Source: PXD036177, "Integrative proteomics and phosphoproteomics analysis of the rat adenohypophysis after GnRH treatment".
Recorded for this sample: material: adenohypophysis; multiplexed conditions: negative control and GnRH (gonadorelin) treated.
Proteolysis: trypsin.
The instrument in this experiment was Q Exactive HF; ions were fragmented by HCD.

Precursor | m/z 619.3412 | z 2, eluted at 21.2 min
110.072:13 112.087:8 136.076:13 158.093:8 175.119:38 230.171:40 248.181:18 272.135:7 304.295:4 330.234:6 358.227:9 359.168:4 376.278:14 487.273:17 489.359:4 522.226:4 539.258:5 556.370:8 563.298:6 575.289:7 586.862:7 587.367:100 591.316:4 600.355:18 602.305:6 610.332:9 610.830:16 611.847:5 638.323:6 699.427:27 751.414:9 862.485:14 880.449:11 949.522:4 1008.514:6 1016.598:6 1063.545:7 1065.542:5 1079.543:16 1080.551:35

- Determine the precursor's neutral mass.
  1236.668 Da, i.e. (m/z − 1.00728) × 2.

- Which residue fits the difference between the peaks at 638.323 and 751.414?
  gap=113.091; residue=leucine or isoleucine (L/I); residue mass=113.084

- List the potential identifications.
  (+229.16)-QELVYSNR, 0.99

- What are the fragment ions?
  R-NH3 immonium 112.087; Y immonium 136.076; y1-NH3 158.093; y1 175.119; cleaved tag 230.171; y2-NH3 272.135; a1 330.234; b1 358.227; y3-NH3 359.168; b2 487.273; y4-NH3 522.226; y4 539.258; b3 600.355; prec-H2O^2+ 610.332; prec-NH3^2+ 610.830; y5 638.323; b4 699.427; y6 751.414; b5 862.485; y7 880.449; b6 949.522; b7 1063.545

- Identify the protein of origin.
  Optineurin (Optn, Q8R5M4), residues 356 to 363 (not unique: other genes encoding it, 3).

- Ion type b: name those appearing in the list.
  b1, b2, b3, b4, b5, b6 and b7.